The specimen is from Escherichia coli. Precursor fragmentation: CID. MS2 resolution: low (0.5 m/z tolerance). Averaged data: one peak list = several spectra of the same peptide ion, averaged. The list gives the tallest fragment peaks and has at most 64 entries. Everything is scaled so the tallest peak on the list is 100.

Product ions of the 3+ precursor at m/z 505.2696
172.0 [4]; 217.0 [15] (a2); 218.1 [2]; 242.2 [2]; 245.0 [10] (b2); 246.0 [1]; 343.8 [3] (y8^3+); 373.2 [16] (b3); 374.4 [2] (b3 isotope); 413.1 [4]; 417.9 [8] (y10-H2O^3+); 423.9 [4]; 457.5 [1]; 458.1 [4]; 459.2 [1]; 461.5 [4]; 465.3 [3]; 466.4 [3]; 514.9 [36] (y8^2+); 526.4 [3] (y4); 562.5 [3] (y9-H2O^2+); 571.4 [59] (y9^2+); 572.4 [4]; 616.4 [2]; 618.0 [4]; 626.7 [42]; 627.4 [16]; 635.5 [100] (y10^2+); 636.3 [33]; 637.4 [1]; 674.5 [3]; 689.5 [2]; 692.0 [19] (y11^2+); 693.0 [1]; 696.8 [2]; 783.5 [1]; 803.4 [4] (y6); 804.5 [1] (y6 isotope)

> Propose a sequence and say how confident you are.
MLQIPQNYIHTR
Conf.: 0.99